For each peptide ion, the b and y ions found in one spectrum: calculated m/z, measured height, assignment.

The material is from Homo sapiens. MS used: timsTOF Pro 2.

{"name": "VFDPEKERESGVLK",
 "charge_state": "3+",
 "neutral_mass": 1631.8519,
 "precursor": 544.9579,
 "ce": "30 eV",
 "peaks": [[247.144, 23, "b2"], [359.265, 18, "y3"], [362.171, 16, "b3"], [503.319, 19, "y5"], [523.304, 20, "y9²⁺"], [587.825, 25, "y10²⁺"], [588.266, 23, "b5"], [632.361, 17, "y6"], [636.351, 94, "y11²⁺"], [637.804, 23, "b11²⁺"], [687.338, 15, "b12²⁺"], [693.865, 100, "y12²⁺"], [743.880, 17, "b13²⁺"], [767.399, 34, "y13²⁺"], [788.462, 5, "y7"], [917.505, 4, "y8"], [1045.600, 17, "y9"], [1174.643, 5, "y10"], [1271.695, 17, "y11"], [1274.601, 12, "b11"]]}

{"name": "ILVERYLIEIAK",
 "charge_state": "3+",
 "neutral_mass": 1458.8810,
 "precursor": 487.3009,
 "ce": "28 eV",
 "peaks": [[218.150, 23, "y2"], [227.175, 16, "b2"], [326.244, 12, "b3"], [331.234, 11, "y3"], [387.729, 20, "b6²⁺"], [460.277, 10, "y4"], [503.308, 18, "y8²⁺"], [567.830, 17, "y9²⁺"], [573.361, 12, "y5"], [611.388, 17, "b5"], [617.364, 100, "y10²⁺"], [673.906, 41, "y11²⁺"], [686.445, 10, "y6"], [774.451, 9, "b6"], [887.535, 13, "b7"], [1000.619, 14, "b8"], [1005.609, 6, "y8"], [1129.662, 14, "b9"]]}

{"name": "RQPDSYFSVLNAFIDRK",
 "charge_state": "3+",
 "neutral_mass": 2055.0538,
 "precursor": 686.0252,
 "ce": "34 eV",
 "peaks": [[285.167, 16, "b2"], [303.214, 19, "y2"], [418.241, 26, "y3"], [432.240, 28, "y7²⁺"], [447.709, 36, "b7²⁺"], [488.782, 33, "y8²⁺"], [491.225, 62, "b8²⁺"], [497.247, 30, "b4"], [531.325, 20, "y4"], [538.317, 35, "y9²⁺"], [540.759, 31, "b9²⁺"], [581.833, 31, "y10²⁺"], [584.279, 38, "b5"], [597.301, 32, "b10²⁺"], [655.367, 24, "y11²⁺"], [678.393, 54, "y5"], [689.841, 100, "b12²⁺"], [747.342, 22, "b6"], [749.430, 26, "y6"], [763.375, 28, "b13²⁺"], [780.414, 31, "y13²⁺"], [863.473, 88, "y7"], [894.410, 50, "b7"], [976.557, 67, "y8"], [981.442, 31, "b8"], [1075.626, 11, "y9"], [1080.511, 54, "b9"], [1162.658, 27, "y10"], [1193.595, 11, "b10"], [1307.638, 19, "b11"], [1525.743, 15, "b13"]]}

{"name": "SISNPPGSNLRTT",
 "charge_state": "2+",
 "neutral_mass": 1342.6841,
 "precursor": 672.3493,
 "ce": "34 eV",
 "peaks": [[377.214, 10, "y3"], [402.198, 24, "b4"], [490.298, 22, "y4"], [499.251, 20, "b5"], [596.304, 21, "b6"], [604.341, 31, "y5"], [691.373, 23, "y6"], [740.357, 18, "b8"], [748.395, 34, "y7"], [845.448, 59, "y8"], [854.400, 41, "b9"], [942.500, 100, "y9"], [1056.543, 18, "y10"], [1123.585, 13, "b11"], [1143.575, 36, "y11"]]}

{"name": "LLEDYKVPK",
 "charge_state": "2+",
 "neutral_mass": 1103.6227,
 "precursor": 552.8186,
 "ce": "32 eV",
 "peaks": [[244.166, 81, "y2"], [343.234, 53, "y3"], [356.218, 47, "b3"], [471.329, 58, "y4"], [634.392, 48, "y5"], [749.419, 54, "y6"], [861.472, 33, "b7"], [878.462, 100, "y7"], [991.546, 40, "y8"]]}

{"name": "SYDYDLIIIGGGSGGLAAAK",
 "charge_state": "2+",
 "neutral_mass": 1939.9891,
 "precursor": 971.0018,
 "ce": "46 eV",
 "peaks": [[289.187, 44, "y3"], [360.224, 22, "y4"], [366.130, 44, "b3"], [587.351, 81, "y7"], [644.220, 51, "b5"], [674.383, 49, "y8"], [731.405, 35, "y9"], [757.304, 92, "b6"], [788.426, 39, "y10"], [845.448, 100, "y11"], [870.388, 96, "b7"], [958.532, 62, "y12"], [983.472, 20, "b8"], [1071.616, 31, "y13"], [1096.556, 48, "b9"], [1184.700, 34, "y14"], [1297.784, 18, "y15"]]}

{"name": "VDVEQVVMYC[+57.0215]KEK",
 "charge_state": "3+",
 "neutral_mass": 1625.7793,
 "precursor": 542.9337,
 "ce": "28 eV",
 "peaks": [[404.250, 71, "y3"], [528.764, 46, "y8²⁺"], [564.281, 8, "y4"], [571.272, 53, "b5"], [657.315, 97, "y10²⁺"], [670.341, 49, "b6"], [706.849, 100, "y11²⁺"], [727.344, 18, "y5"], [764.363, 92, "y12²⁺"], [769.409, 43, "b7"], [858.385, 39, "y6"], [957.453, 45, "y7"], [1056.522, 30, "y8"], [1184.580, 36, "y9"], [1313.623, 15, "y10"]]}

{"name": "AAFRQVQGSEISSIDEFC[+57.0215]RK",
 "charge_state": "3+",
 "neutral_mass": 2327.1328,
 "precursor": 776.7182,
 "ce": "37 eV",
 "peaks": [[370.181, 66, "y5²⁺"], [401.222, 43, "b7²⁺"], [427.695, 28, "y6²⁺"], [473.249, 30, "b9²⁺"], [527.753, 30, "y8²⁺"], [537.770, 65, "b10²⁺"], [574.310, 26, "b5"], [594.312, 30, "b11²⁺"], [610.313, 44, "y4"], [627.811, 35, "y10²⁺"], [637.828, 100, "b12²⁺"], [673.378, 59, "b6"], [681.344, 55, "b13²⁺"], [739.356, 23, "y5"], [801.437, 19, "b7"], [854.383, 38, "y6"], [858.458, 19, "b8"], [877.923, 30, "y15²⁺"], [945.490, 29, "b9"], [967.467, 33, "y7"], [1020.002, 20, "y17²⁺"], [1054.499, 4, "y8"], [1074.533, 28, "b10"], [1093.537, 11, "y18²⁺"], [1141.531, 25, "y9"], [1187.617, 20, "b11"], [1254.615, 10, "y10"], [1274.649, 37, "b12"], [1361.681, 20, "b13"], [1527.711, 20, "y13"]]}